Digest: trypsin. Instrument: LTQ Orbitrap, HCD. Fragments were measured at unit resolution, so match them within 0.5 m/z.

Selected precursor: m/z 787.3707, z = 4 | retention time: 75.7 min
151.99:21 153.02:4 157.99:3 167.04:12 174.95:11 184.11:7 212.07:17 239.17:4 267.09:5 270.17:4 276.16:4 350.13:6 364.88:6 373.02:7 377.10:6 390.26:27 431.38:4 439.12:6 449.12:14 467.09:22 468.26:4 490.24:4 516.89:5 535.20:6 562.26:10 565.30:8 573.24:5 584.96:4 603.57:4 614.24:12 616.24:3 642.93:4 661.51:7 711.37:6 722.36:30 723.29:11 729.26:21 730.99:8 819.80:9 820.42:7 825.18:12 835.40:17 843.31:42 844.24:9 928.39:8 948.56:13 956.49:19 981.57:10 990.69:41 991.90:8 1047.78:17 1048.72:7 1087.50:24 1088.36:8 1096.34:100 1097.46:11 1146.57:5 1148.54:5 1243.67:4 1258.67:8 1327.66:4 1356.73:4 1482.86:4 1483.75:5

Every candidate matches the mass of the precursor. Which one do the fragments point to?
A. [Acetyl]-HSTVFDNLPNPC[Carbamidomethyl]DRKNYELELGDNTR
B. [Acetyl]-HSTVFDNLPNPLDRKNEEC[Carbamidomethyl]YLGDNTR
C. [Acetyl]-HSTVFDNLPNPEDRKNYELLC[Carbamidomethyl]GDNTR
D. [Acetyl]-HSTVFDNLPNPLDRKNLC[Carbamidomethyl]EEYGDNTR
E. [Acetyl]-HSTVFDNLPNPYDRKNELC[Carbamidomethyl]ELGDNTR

Answer: C
Matches among the b and y ions: 19 for A, 19 for B, 24 for C, 21 for D and 21 for E.

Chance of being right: 0.90
Marked peaks:
a1: 151.99
y1: 174.95
a2: 239.17
b2: 267.09
y2: 276.16
b3-H2O: 350.13
y3: 390.26
b4-H2O: 449.12
b4: 467.09
b4 isotope: 468.26
y5: 562.26
b5: 614.24
b6-H2O: 711.37
y6: 722.36
y6 isotope: 723.29
b6: 729.26
y13++: 819.80
y7: 835.40
b7: 843.31
b7 isotope: 844.24
a8: 928.39
y8: 948.56
b8: 956.49
y16-H2O++: 981.57
y16++: 990.69
y17++: 1047.78
y18-NH3++ or y18-H2O++: 1087.50
y18++: 1096.34
y12: 1482.86